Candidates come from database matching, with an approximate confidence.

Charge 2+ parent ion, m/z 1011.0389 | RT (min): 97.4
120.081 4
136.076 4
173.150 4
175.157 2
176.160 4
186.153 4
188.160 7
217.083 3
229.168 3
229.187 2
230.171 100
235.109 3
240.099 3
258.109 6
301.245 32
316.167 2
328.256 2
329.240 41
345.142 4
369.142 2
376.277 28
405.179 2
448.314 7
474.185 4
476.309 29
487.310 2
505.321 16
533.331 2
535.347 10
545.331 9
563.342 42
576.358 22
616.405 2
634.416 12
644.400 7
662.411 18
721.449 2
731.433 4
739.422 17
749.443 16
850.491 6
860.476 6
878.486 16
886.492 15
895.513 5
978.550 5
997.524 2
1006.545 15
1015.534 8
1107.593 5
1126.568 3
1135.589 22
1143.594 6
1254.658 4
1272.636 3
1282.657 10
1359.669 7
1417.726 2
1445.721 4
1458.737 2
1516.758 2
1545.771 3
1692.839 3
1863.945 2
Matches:
1. [TMT6plex]-VFSVSEQEFYAEK[TMT6plex]: 99%
Molecular formula: C88[13C]8H143N17[15N]2O28
Monoisotopic mass: 2020.0559 Da
Error: +3.6 ppm
Matched intensity: 93%
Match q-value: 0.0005
Source protein: Uncharacterized protein (Dhaf_0281, B8G0T0)
Protein positions: 17-29
Observed mass: 2020.063 Da
Termini: one end was not made by the enzyme
Fragment ions:
376.28	y1
505.32	y2
576.36	y3
739.42	y4
886.49	y5
1015.53	y6
1143.59	y7
1272.64	y8
1359.67	y9
1458.74	y10
1545.77	y11
1692.84	y12
329.24	b1
476.31	b2
563.34	b3
662.41	b4
749.44	b5
878.49	b6
1006.55	b7
1135.59	b8
1282.66	b9
1445.72	b10
1516.76	b11
487.31	y2-H2O
997.52	y6-H2O
1126.57	y7-NH3
545.33	b3-H2O
644.40	b4-H2O
731.43	b5-H2O
860.48	b6-H2O
301.25	a1
448.31	a2
535.35	a3
634.42	a4
721.45	a5
850.49	a6
978.55	a7
1107.59	a8
1254.66	a9
1417.73	a10
217.08	int SE
235.11	int FS
240.10	int EQ-H2O
258.11	int EQ
345.14	int SEQ
405.18	int QEF
474.19	int SEQE
120.08	immonium F
136.08	immonium Y
230.17	intact tag

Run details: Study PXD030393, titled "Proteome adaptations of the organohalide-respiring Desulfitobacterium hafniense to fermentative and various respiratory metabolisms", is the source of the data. Origin (species): Desulfitobacterium hafniense DCB-2. Sample conditions: strain: DCB-2; material: cells; extract: OFF-Gel peptide fraction; fraction: 01. Digested with trypsin. Peptides were fragmented with HCD and the spectra were recorded on Orbitrap Fusion Lumos.